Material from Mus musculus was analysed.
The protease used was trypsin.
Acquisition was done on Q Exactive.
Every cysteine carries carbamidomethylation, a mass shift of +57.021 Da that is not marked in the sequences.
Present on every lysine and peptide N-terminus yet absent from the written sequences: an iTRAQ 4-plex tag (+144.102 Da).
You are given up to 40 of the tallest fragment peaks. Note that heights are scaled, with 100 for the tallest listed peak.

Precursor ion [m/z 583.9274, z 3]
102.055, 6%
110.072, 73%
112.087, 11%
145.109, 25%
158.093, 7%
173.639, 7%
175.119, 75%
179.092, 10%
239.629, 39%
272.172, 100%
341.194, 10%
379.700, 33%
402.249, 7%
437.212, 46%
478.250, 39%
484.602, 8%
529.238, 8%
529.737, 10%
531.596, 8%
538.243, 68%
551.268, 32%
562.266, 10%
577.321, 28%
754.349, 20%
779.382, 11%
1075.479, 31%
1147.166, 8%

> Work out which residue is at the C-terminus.
The residue is arginine (R).

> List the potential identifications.
LNRDDDSDVHS[Phospho]PR - 99%

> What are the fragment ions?
110.072 -> imm(H) | 112.087 -> imm(R-17) | 145.109 -> cleaved tag | 158.093 -> y1-17 | 175.119 -> y1 | 239.629 -> y4-98^2 | 272.172 -> y2 | 341.194 -> y3-98 | 379.700 -> b5^2 | 437.212 -> b6^2 | 478.250 -> y4-98 | 529.238 -> b8-18^2 | 529.737 -> b8-18^2+i | 538.243 -> b8^2 | 551.268 -> p-98^3 | 577.321 -> y5-98 | 779.382 -> y7-98 | 1075.479 -> b8

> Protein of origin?
Sorbin and SH3 domain-containing protein 1 (Sorbs1, Q62417), residues 240 to 252.

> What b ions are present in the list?
b5, b6 and b8.

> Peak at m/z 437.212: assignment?
m/z 437.212 is b6^2: the first 6 residues (LNRDDD), charge 2+.